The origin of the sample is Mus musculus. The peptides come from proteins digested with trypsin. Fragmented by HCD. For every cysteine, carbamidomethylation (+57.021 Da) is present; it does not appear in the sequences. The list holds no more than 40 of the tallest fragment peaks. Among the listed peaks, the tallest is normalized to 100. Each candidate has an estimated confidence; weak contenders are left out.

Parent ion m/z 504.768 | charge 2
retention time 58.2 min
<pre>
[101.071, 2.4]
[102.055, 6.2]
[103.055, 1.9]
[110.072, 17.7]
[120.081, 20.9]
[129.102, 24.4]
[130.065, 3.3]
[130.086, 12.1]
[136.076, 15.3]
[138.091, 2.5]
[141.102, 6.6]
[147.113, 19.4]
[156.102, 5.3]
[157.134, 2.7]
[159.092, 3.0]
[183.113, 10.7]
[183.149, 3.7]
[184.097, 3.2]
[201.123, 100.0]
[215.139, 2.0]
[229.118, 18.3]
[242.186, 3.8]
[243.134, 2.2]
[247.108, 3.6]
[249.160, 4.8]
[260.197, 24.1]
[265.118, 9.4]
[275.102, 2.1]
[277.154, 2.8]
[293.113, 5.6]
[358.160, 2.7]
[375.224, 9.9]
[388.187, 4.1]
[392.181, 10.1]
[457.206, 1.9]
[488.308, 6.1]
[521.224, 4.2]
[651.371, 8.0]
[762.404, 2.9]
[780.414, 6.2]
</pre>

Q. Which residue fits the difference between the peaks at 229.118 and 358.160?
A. The difference is 129.042, which corresponds to glutamate (E), residue mass 129.043.

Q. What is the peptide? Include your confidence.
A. DLEYLDLK - very strong

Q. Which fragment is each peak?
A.
ion	m/z
a(2)	201.12
y(1)-H2O	129.10
y(2)	260.20
y(1)	147.11
b(2)	229.12
imm Y	136.08
y(1)-NH3	130.09
int(YLD)	392.18
y(3)	375.22
int(EY-CO)	265.12
y(5)	651.37
imm E	102.06
y(6)	780.41
y(4)	488.31
int(EY)	293.11
int(YL-CO)	249.16
b(4)	521.22
y(2)-H2O	242.19
y(6)-H2O	762.40
int(YL)	277.15
b(3)	358.16
int(LE)	243.13
int(EY-H2O)	275.10
int(LE-CO)	215.14

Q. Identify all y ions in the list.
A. y1, y2, y3, y4, y5 and y6.